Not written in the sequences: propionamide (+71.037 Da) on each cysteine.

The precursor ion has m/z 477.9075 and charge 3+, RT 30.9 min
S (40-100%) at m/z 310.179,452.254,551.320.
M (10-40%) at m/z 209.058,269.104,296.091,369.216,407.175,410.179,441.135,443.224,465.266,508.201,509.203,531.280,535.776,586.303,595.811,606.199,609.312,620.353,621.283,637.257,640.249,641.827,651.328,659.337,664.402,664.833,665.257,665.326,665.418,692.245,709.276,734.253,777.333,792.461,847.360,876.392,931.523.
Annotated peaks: 310.179 (y2), 452.254 (y4), 551.320 (y5), 664.402 (y6), 792.461 (y7), 465.266 (y8^2), 659.337 (y11^2), 640.249 (b5), 586.303 (y10-NH3^2)
What it could be:
1. NEQMHQLVAAYK (near certain, 99%)
PTMs: none; Precursor mass error: +2.1 ppm; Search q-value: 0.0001; From protein: Annexin A6 (ANXA6, P08133); Species: Homo sapiens; Measured neutral mass: 1430.701 Da; Cleavage: one end was not made by the enzyme; Residues the ladder does not order: E2-M4, Y11-K12

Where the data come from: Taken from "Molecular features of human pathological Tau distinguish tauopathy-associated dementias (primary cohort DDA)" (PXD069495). In terms of species, the sample is from Homo sapiens. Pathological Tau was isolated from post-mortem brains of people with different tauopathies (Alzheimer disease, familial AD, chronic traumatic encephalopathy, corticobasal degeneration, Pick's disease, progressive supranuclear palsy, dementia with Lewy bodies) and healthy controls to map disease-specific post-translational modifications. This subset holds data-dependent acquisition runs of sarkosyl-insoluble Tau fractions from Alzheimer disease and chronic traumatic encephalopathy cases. The sample: material: cerebral cortex; clinical group: Alzheimer disease; extract: sarkosyl-insoluble fraction. Proteolysis was carried out with trypsin. MS instrument: timsTOF Pro.